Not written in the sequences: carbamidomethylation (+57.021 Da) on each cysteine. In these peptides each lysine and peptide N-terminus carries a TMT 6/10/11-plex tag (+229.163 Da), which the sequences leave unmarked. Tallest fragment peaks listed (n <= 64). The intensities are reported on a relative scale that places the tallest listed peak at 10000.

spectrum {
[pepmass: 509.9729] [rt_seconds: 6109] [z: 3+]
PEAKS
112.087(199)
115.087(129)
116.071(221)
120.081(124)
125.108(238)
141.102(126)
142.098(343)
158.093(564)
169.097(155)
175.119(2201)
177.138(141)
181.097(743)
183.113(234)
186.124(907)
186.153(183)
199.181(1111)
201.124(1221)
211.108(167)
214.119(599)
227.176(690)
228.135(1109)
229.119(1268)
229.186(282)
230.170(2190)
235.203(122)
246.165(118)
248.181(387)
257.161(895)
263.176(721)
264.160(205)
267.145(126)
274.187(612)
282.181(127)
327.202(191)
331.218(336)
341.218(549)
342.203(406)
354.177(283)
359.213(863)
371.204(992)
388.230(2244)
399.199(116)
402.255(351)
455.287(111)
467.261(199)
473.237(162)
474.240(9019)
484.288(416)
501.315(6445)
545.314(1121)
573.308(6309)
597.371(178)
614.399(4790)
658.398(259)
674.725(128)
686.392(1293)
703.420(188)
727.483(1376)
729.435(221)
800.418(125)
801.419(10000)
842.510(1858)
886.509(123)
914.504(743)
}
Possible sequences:
1) EDVLDILLNVR, probability 99%
Monoisotopic mass: 1526.8871 Da
Precursor error: +6.4 ppm
Matched intensity: 90%
Bond coverage: 10 of 10
From protein: DNA-directed RNA polymerase subunit alpha (rpoA, Q31L30)
Location: 72-82
Species: Synechococcus elongatus
Peak labels:
- 112.09: immonium R-NH3
- 158.09: y1-NH3
- 175.12: y1
- 186.12: internal NV-CO
- 199.18: internal IL-CO
- 201.12: internal LD-CO
- 214.12: internal NV
- 227.18: internal IL
- 228.14: internal LN
- 229.12: internal LD
- 230.17: intact tag
- 257.16: y2-NH3
- 274.19: y2
- 327.20: internal LNV
- 331.22: a1
- 341.22: internal LLN
- 342.20: internal LDI
- 359.21: b1
- 371.20: y3-NH3
- 388.23: y3
- 455.29: internal LDIL
- 474.24: b2
- 484.29: y4-NH3
- 501.32: y4
- 545.31: a3
- 573.31: b3
- 597.37: y5-NH3
- 614.40: y5
- 658.40: a4
- 686.39: b4
- 727.48: y6
- 801.42: b5
- 842.51: y7
- 886.51: a6
- 914.50: b6

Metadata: Sample origin: Synechococcus elongatus PCC 7942 = FACHB-805. Experimental condition: strain: PCC 7942; method: TMT labelling, nanoLC-MS/MS Q Exactive HF-X, HCD DDA; mixed conditions: uninduced, 2 h induced, 4 h induced degron system (3 replicates each). Proteins were cut into peptides with trypsin.